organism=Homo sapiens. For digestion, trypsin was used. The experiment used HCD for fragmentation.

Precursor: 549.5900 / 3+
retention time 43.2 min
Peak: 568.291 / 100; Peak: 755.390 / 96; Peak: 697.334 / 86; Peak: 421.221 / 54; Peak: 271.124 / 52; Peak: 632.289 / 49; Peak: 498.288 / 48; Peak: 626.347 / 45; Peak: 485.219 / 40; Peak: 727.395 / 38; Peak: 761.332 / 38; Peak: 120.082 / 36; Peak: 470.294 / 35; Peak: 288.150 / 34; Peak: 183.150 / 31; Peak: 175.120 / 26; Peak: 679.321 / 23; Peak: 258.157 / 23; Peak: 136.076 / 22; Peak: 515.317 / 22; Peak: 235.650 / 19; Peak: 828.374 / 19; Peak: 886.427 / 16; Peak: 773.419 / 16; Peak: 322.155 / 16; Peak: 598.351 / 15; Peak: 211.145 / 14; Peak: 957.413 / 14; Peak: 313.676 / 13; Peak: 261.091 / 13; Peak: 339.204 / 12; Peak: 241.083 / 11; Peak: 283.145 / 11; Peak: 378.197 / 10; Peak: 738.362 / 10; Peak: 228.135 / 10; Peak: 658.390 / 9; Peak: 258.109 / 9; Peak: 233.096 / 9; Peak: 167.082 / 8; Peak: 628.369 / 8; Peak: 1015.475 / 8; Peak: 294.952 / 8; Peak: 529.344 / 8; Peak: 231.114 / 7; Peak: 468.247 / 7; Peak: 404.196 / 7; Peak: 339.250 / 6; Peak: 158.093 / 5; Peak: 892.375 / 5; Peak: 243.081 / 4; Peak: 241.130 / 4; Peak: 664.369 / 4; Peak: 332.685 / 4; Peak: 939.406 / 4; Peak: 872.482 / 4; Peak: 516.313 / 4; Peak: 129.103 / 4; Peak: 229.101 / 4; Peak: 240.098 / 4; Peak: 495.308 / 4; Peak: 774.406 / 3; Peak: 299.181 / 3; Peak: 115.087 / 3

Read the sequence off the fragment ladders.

The precursor at m/z 549.5900 with charge 3+ has a neutral mass of 1645.748 Da.

y series, read from the C-terminus, starting from water plus a proton (19.018):
y1 175.120: +156.102 = R
y2 322.155: +147.035 = M(+15.99)
y3 485.219: +163.064 = Y
y4 632.289: +147.070 = F
y5 761.332: +129.043 = E
y6 892.375: +131.043 = M
Last y ion to whole peptide (MH+): 754.38 = a gap (residues unknown)

In the b series, reading runs from the N-terminus and begins at a proton (1.007):
b2 288.150: +287.143 = a gap that fits M + R, or T + W (order open)
b4 498.288: +210.138 = a gap that fits L/I + P (order open)
b5 626.347: +128.059 = Q
b6 755.390: +129.043 = E
b7 886.427: +131.037 = M
b8 1015.475: +129.048 = E

These singly charged ions give only part of the sequence: (287.143 Da)(210.138 Da)QEMEFYM(+15.99)R.

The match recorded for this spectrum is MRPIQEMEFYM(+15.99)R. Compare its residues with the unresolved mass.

MR weighs 287.142, for the gap of 287.143.
PI weighs 210.137, for the gap of 210.138.
Total: 1645.741 Da calculated, 1645.748 Da from the precursor.

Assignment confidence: high
Fragment ions: y1 = 175.120, y2 = 322.155, y3 = 485.219, y4 = 632.289, y5 = 761.332, y6 = 892.375, b2 = 288.150, b4 = 498.288, b5 = 626.347, b5++ = 313.676, b6 = 755.390, b6++ = 378.197, b7 = 886.427, b8 = 1015.475, y1-NH3 = 158.093, y2-CH4SO = 258.157, y3-CH4SO = 421.221, y4-CH4SO = 568.291, y5-CH4SO = 697.334, y6-CH4SO = 828.374, y7-CH4SO = 957.413, b2-NH3 = 271.124, b6-NH3 = 738.362, a4 = 470.294, a5 = 598.351, a6 = 727.395, internal-PI-CO = 183.150, internal-PI = 211.145, internal-EM-CO = 233.096, internal-QE-H2O = 240.098, internal-EM-H2O = 243.081, internal-QE = 258.109, internal-EM = 261.091, internal-PIQ = 339.204, internal-PIQE = 468.247, internal-RPIQ = 495.308, Imm-F = 120.082, Imm-Y = 136.076